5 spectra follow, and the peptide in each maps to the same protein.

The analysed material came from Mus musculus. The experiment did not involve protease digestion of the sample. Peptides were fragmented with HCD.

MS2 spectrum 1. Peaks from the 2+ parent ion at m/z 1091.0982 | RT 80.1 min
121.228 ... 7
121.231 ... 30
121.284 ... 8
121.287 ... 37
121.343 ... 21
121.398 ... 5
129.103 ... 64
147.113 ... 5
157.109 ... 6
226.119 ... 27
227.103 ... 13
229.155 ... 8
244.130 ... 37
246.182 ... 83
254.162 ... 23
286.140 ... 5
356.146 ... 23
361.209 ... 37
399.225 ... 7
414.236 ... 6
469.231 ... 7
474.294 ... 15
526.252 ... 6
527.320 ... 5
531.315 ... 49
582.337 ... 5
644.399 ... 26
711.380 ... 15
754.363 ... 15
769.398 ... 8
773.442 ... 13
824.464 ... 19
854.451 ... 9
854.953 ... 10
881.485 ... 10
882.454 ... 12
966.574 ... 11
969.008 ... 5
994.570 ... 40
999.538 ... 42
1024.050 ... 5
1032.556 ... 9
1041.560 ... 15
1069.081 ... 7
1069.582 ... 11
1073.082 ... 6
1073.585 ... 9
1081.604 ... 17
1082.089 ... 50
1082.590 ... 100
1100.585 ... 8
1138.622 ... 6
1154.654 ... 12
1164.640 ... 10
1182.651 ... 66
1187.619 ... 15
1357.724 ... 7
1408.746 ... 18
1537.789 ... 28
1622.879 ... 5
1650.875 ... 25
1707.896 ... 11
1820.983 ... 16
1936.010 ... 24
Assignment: RPTLNELGISTPEELGLDKV 99%
Interpreted peaks:
1082.590  p-NH3²⁺
246.182  y2
1182.651  b11
1082.089  p-H2O²⁺
531.315  y5
999.538  y9
994.570  b9
244.130  int(DK)
361.209  y3
1537.789  b14
644.399  y6
1650.875  b15
1936.010  b18
254.162  b2
356.146  int(PEE)
824.464  b7
1408.746  b13
1081.604  b10
1820.983  b17
711.380  b6
474.294  y4
1187.619  y11
773.442  y7
227.103  int(PE)
1154.654  a11
1707.896  b16
966.574  a9
881.485  b8
854.953  b16²⁺ 13C
1164.640  b11-H2O
1032.556  b19²⁺
854.451  b16²⁺
229.155  y2-NH3
1100.585  y10
769.398  b14²⁺
1357.724  y13
399.225  int(ISTP)
469.231  int(PEEL)
414.236  int(GLDK)
526.252  int(PEELG)
582.337  b5
286.140  int(STP)
1622.879  a15
1024.050  b19-NH3²⁺

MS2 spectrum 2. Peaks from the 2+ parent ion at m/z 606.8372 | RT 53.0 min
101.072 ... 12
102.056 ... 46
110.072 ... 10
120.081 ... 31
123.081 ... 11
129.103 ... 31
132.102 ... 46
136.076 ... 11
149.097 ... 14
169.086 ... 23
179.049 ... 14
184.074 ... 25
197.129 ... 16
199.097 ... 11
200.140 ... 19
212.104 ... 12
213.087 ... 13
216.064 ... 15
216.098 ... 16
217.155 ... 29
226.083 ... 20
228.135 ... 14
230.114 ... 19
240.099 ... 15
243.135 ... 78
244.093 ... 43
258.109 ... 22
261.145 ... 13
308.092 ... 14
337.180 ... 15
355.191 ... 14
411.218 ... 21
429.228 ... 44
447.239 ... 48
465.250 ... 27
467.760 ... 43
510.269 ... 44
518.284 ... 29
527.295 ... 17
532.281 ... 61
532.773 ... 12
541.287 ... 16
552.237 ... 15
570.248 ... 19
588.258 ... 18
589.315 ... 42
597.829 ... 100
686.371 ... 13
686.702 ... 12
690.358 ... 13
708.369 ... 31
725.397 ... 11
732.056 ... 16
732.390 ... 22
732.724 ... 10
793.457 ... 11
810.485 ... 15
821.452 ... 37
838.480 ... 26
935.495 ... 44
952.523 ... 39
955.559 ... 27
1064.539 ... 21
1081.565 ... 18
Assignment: QELRPTLNEL 99%
Interpreted peaks:
597.829  p-H2O²⁺
243.135  y2-H2O
532.281  b9-H2O²⁺
132.102  y1
102.056  Imm-E
510.269  b4-NH3
935.495  b8-NH3
467.760  b8-H2O²⁺
244.093  int(NE)
589.315  y5
952.523  b8
821.452  b7-NH3
708.369  b6-NH3
955.559  y8
838.480  b7
258.109  b2
1064.539  b9-NH3
226.083  int(NE-H2O)
200.140  int(LN-CO)
230.114  a2
1081.565  b9
527.295  b4
216.098  int(NE-CO)
541.287  b9²⁺
810.485  a7
240.099  b2-H2O
228.135  int(LN)
686.371  y6
261.145  y2
532.773  b9-NH3²⁺
101.072  a1
725.397  b6

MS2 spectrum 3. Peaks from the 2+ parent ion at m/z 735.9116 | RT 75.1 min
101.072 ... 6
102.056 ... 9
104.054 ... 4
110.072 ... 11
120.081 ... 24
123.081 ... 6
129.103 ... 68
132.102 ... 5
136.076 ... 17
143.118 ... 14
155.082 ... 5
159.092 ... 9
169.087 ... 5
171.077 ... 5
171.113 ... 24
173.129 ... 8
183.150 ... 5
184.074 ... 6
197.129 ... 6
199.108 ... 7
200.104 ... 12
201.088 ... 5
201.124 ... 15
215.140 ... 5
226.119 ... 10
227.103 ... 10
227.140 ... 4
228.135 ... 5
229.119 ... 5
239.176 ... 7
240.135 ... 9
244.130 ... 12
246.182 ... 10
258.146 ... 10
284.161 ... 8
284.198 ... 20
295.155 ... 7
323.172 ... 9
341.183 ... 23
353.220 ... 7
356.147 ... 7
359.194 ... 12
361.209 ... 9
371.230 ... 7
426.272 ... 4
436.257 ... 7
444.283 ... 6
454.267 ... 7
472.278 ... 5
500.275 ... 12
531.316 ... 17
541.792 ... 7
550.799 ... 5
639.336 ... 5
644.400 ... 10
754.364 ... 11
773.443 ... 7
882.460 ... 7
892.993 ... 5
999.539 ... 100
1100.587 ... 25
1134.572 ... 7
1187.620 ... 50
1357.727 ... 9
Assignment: LGISTPEELGLDKV 99%
Interpreted peaks:
999.539  y9
1187.620  y11
1100.587  y10
171.113  b2
284.198  b3
531.316  y5
201.124  int(IS)
143.118  a2
500.275  y9²⁺
244.130  int(DK)
359.194  int(GIST)
644.400  y6
246.182  y2
227.103  int(PE)
258.146  int(GIS)
102.056  Imm-E
240.135  int(GIS-H2O)
1357.727  y13
361.209  y3
173.129  int(IS-CO)
356.147  int(PEE)
371.230  b4
353.220  b4-H2O
454.267  b5-H2O
773.443  y7
541.792  y10-H2O²⁺
199.108  int(TP)
444.283  a5
229.119  int(LD)
550.799  y10²⁺
472.278  b5
639.336  int(PEELGL)

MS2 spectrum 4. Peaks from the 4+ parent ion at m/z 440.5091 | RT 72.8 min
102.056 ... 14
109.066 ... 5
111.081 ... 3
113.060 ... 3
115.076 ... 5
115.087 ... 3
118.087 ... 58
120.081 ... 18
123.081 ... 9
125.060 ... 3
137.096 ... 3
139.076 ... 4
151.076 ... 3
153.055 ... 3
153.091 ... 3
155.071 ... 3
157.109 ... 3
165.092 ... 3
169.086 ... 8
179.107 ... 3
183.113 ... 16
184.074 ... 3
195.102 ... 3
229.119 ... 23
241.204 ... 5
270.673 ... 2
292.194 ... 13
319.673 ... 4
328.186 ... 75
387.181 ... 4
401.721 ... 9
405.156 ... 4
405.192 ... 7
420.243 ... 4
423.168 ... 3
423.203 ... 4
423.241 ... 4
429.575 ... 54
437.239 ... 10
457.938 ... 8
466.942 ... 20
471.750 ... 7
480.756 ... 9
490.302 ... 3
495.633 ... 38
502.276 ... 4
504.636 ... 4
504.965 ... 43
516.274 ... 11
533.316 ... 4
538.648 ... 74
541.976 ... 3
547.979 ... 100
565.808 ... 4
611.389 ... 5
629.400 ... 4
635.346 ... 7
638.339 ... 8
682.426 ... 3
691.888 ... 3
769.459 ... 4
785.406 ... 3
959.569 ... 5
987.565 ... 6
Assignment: RRLNDFASAVRILEV 99%
Interpreted peaks:
547.979  b14³⁺
328.186  b5²⁺
118.087  y1
429.575  b11³⁺
504.965  b13³⁺
229.119  y2-H2O
120.081  Imm-F
102.056  Imm-E
516.274  b9²⁺
437.239  b7²⁺
401.721  b6²⁺
480.756  b8²⁺
638.339  b5-NH3
635.346  b11-NH3²⁺
471.750  b8-H2O²⁺
611.389  y5-H2O
565.808  b10²⁺
629.400  y5
319.673  b5-NH3²⁺
691.888  b12-NH3²⁺
157.109  b2²⁺
785.406  b6-NH3
270.673  b4²⁺

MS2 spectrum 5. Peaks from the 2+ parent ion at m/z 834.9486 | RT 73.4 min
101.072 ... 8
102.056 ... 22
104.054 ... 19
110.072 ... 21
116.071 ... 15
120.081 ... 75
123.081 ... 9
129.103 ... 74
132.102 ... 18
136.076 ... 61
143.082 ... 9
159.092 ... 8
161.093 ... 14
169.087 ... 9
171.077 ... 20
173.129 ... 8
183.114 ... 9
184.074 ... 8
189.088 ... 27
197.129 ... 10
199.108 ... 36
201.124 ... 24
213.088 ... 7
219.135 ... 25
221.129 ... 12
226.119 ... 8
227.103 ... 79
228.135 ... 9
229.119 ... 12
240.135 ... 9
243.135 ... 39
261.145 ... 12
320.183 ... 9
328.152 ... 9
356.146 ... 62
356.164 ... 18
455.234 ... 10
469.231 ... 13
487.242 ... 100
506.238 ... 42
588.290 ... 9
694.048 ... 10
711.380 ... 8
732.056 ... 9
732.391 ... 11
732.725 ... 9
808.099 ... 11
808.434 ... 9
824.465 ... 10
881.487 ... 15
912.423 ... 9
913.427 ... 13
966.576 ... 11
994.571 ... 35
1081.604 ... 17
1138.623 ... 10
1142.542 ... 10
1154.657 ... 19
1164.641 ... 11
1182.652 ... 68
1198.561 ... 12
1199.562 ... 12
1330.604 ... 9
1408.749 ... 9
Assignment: RPTLNELGISTPEEL 99%
Interpreted peaks:
487.242  y4
1182.652  b11
356.146  int(PEE)
243.135  y2-H2O
994.571  b9
102.056  Imm-E
1154.657  a11
132.102  y1
1081.604  b10
881.487  b8
469.231  y4-H2O
261.145  y2
966.576  a9
1164.641  b11-H2O
824.465  b7
588.290  y5
328.152  int(TPE)
1408.749  b13
711.380  b6

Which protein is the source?
Cytochrome c oxidase subunit 5A, mitochondrial (Cox5a, P12787).

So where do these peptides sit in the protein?
RRLNDFASAVRILEV (93-107), QELRPTLNEL (124-133), RPTLNELGISTPEEL (127-141), RPTLNELGISTPEELGLDKV (127-146), LGISTPEELGLDKV (133-146).

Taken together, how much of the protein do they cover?
Coverage 26% (38/146 residues).